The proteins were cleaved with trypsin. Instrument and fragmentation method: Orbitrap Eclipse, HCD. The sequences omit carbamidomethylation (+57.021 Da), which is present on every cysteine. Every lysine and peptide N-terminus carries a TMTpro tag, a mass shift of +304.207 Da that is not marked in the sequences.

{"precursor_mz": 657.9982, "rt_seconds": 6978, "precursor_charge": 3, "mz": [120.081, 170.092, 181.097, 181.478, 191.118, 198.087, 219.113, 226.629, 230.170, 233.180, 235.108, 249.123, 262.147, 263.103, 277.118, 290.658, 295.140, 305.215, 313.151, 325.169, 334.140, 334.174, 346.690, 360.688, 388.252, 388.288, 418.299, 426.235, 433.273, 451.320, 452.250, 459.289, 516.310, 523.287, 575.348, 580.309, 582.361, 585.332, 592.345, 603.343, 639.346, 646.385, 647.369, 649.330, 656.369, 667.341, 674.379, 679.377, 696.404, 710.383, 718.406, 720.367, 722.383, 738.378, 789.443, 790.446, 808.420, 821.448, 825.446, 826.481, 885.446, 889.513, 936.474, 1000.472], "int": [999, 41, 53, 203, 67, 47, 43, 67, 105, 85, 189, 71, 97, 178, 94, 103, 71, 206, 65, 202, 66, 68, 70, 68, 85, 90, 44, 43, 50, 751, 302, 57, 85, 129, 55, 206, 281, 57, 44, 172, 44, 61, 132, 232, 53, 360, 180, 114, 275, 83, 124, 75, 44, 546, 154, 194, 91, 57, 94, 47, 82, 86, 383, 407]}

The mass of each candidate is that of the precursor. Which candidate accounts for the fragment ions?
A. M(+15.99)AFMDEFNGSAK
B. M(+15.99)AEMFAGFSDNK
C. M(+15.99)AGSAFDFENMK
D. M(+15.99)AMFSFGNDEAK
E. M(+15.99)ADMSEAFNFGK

Option C, M(+15.99)AGSAFDFENMK. The counts of b and y ions that match are 3 for A, 3 for B, 11 for C, 3 for D and 3 for E.

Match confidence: 99%
Peaks accounted for:
immonium F: 120.081
AF-CO internal: 191.118
AF internal: 219.113
FD-CO internal: 235.108
FE-CO internal: 249.123
FD internal: 263.103
FE internal: 277.118
tag ion: 305.215
AFD internal: 334.140
y1: 451.320
b1: 452.250
b2-CH4SO: 459.289
b3-CH4SO: 516.310
b2: 523.287
b3: 580.309
y2: 582.361
b4-CH4SO: 603.343
a4: 639.346
b4-H2O: 649.330
b4: 667.341
b5-CH4SO: 674.379
y3-NH3: 679.377
y3: 696.404
a5: 710.383
b5-H2O: 720.367
b5: 738.378
y4-NH3: 808.420
b6-CH4SO: 821.448
y4: 825.446
b6: 885.446
b7-CH4SO: 936.474
b7: 1000.472